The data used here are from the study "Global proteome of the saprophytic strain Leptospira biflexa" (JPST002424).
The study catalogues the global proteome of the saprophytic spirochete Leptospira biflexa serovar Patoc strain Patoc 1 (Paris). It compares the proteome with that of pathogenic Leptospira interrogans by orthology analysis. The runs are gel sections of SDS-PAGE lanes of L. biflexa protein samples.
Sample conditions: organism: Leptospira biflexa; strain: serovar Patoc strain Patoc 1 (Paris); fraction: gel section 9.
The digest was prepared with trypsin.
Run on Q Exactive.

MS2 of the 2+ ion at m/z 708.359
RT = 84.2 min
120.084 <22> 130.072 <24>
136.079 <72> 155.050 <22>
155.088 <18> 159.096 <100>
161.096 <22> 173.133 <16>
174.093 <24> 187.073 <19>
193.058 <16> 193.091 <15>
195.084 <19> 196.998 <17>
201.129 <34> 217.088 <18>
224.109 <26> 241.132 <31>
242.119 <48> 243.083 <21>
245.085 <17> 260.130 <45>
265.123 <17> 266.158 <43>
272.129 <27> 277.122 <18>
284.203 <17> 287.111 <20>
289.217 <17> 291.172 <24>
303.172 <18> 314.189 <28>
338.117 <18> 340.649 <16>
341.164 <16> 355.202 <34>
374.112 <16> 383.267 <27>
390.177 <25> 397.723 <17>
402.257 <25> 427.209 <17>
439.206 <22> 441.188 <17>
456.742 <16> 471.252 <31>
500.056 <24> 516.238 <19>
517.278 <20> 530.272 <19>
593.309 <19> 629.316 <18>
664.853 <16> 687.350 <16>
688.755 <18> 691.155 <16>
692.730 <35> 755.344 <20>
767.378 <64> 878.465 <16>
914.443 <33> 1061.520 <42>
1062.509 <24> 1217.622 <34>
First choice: SPGIFFSYDQVR
Match confidence: very strong, 99%
Mods: none
Chemical formula: C66H94N16O19
Monoisotopic mass: 1414.6881 Da
Explained intensity: 26%
Bond coverage: 7 of 11
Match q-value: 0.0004
Stretches of unproven order: P2-G3, S7-Y8, Q10-R12
Ion assignments: imm F at 120.084, imm Y at 136.079, b(3)-H2O+ at 224.109, b(3)+ at 242.119, b(4)+ at 355.202, y(3)+ at 402.257, y(4)+ at 517.278, y(11)++ at 664.853, y(6)+ at 767.378, y(7)+ at 914.443, y(8)+ at 1061.520, y(8)+ iso1 at 1062.509